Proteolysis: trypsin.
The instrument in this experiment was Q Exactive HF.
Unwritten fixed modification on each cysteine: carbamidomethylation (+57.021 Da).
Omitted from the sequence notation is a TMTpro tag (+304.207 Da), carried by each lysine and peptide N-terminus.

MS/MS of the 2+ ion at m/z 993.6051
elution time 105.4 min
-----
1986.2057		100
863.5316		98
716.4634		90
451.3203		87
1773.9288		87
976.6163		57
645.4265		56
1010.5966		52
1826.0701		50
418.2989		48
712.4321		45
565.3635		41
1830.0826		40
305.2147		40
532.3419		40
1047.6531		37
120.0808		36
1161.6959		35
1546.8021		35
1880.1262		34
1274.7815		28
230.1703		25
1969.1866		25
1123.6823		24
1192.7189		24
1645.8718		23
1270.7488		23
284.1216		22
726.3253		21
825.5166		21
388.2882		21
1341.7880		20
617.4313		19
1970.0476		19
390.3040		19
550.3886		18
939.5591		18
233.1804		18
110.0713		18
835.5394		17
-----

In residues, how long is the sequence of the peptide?
12 residues.

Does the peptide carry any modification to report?
No, nothing to report.

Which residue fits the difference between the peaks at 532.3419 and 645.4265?
The difference is 113.0846, which corresponds to leucine or isoleucine (L/I), residue mass 113.0841.

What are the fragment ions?
y1 +K = 451.3203, y2 +N = 565.3635, y3 +F = 712.4321, y4 +L = 825.5166, y5 +N = 939.5591, y6 +A = 1010.5966, y7 +I = 1123.6823, y8 +F = 1270.7488, y9 +A = 1341.7880, b1 +L = 418.2989, b2 +N = 532.3419, b3 +L = 645.4265, b4 +A = 716.4634, b5 +F = 863.5316, b6 +I = 976.6163, b7 +A = 1047.6531, b8 +N = 1161.6959, b9 +L = 1274.7815, a1 = 390.3040, a3 = 617.4313, a5 = 835.5394, precursor = 1986.2057, imm. F = 120.0808, tag ion = 305.2147

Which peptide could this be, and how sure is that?
LNLAFIANLFNK
Confidence: 0.99

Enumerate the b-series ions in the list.
b1, b2, b3, b4, b5, b6, b7, b8 and b9.